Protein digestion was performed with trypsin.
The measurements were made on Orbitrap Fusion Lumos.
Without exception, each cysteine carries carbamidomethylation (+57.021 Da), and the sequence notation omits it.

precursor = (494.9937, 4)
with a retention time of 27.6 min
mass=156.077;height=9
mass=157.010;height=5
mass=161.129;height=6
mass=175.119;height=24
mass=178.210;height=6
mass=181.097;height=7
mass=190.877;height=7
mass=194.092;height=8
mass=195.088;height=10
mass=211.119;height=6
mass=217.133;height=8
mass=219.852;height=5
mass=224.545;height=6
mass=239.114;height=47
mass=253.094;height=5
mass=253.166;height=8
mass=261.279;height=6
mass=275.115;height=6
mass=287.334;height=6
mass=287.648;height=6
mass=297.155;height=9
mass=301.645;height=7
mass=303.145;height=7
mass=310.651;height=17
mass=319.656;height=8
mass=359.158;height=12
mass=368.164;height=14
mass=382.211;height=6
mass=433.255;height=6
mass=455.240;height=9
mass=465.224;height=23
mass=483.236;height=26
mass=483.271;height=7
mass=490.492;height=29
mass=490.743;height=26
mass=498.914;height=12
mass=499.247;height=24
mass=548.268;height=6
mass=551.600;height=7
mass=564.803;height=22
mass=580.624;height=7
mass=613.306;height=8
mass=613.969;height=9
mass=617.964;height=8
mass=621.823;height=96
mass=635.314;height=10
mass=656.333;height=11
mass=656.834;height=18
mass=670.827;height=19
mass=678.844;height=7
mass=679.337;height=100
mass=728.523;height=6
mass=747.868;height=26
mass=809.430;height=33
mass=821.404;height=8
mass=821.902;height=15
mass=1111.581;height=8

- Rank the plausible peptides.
  1) HTPFHN[+0.9840]NYRPQFYVR, almost certain, 98%

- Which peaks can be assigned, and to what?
  175.119 [y1]; 211.119 [a2]; 239.114 [b2]; 253.094 [internal HN[+0.9840]]; 301.645 [b5-H2O^2]; 310.651 [b5^2]; 359.158 [b6-H2O^2]; 368.164 [b6^2]; 455.240 [a4]; 465.224 [b11^3]; 483.236 [b4]; 483.271 [y7^2]; 490.492 [precursor-H2O^4]; 490.743 [precursor-NH3^4]; 498.914 [y11^3]; 564.803 [y8^2]; 613.306 [y9-NH3^2]; 613.969 [y14^3]; 621.823 [y9^2]; 670.827 [y10-NH3^2]; 679.337 [y10^2]; 747.868 [y11^2]; 809.430 [y6]; 821.404 [y12^2]; 821.902 [y12^2 13C]; 1111.581 [y8-NH3]

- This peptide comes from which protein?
  Elongation factor Tu (tuf, A5FIJ9), residues 321 to 335.

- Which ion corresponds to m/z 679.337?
  The peak at m/z 679.337 is y10^2: the last 10 residues (NNYRPQFYVR), charge 2+.